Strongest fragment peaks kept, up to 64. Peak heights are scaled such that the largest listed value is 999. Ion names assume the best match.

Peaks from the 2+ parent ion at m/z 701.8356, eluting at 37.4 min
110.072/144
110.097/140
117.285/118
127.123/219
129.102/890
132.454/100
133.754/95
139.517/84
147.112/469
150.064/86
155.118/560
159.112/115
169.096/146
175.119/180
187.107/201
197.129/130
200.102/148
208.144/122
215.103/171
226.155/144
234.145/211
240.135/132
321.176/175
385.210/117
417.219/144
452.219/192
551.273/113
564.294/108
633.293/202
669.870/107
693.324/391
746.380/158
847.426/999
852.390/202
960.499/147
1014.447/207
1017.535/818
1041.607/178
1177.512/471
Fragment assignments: 147.112: y1+, 234.145: y2+, 321.176: y3+, 452.219: y4+, 1014.447: y10+, 1177.512: y11+, 155.118: b1+, 226.155: b2+, 852.390: b8+, 129.102: y1-H2O+, 208.144: b2-H2O+, 127.123: a1+, 693.324: precursor-NH3++
Candidate sequences:
* [+26.0157]-KAYGGAYDVMSSK: 0.85
Calculated monoisotopic mass: 1401.6599 Da | Precursor error: -2.3 ppm | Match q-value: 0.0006 | Protein match: Propionyl-CoA carboxylase beta chain, mitochondrial (PCCB, P05166) | Precursor neutral mass: 1401.657 Da | Order not fixed by the main ion series: G4-D8

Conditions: The analysed material came from Homo sapiens. Recorded for this sample: run type: fraction series; material: kidney cortex biopsy, pooled; fraction: gel slice 12. Cleavage enzyme: trypsin. Spectra were acquired on Q Exactive HF.